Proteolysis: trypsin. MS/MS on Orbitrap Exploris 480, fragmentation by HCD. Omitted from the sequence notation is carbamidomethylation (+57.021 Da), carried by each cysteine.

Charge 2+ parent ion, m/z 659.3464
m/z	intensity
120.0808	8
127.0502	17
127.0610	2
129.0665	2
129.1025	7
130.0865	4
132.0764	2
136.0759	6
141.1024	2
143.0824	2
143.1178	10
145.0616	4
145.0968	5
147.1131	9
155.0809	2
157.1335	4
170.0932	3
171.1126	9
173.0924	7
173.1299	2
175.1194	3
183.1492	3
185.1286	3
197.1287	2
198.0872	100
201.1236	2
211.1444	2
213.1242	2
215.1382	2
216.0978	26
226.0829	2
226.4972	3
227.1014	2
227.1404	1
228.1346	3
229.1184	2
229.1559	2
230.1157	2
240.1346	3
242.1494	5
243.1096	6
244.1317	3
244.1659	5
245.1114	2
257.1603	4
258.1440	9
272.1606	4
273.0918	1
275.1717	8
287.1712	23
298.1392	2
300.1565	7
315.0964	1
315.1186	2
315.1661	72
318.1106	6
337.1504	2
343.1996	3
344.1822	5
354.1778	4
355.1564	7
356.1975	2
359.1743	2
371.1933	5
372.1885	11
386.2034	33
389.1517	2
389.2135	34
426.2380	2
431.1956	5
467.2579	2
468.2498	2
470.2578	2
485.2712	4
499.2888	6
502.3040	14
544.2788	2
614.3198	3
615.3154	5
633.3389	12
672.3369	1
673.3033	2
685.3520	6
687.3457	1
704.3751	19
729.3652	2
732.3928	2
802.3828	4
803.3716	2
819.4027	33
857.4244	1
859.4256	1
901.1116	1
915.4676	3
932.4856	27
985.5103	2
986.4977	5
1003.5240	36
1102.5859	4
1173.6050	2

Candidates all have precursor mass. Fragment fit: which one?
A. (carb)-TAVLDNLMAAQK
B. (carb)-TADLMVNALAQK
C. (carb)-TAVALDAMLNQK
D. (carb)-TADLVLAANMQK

The answer is (carb)-TAVALDAMLNQK, option C. b and y ions with a match: 7 for A, 5 for B, 16 for C and 5 for D.

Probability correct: 90%
Assigned peaks:
129.1025: y1-H2O+
130.0865: y1-NH3+
143.1178: internal AV-CO
145.0616: b1+
147.1131: y1+
157.1335: internal AL-CO
171.1126: internal AV
185.1286: internal AL
198.0872: b2-H2O+
201.1236: internal LD-CO
216.0978: b2+
228.1346: internal LN
229.1184: internal LD
242.1494: internal AVA
243.1096: internal NQ
257.1603: y2-H2O+
258.1440: y2-NH3+
275.1717: y2+
287.1712: a3+
300.1565: internal ALD
315.1661: b3+
318.1106: internal DAM
344.1822: y6-NH3++
359.1743: internal MLN
371.1933: internal ALDA
372.1885: y3-NH3+
386.2034: b4+
389.2135: y3+
431.1956: internal LDAM
485.2712: y4-NH3+
499.2888: b5+
614.3198: b6+
633.3389: y5+
685.3520: b7+
687.3457: y6-NH3+
704.3751: y6+
802.3828: y7-NH3+
819.4027: y7+
915.4676: y8-NH3+
932.4856: y8+
985.5103: y9-H2O+
986.4977: y9-NH3+
1003.5240: y9+
1102.5859: y10+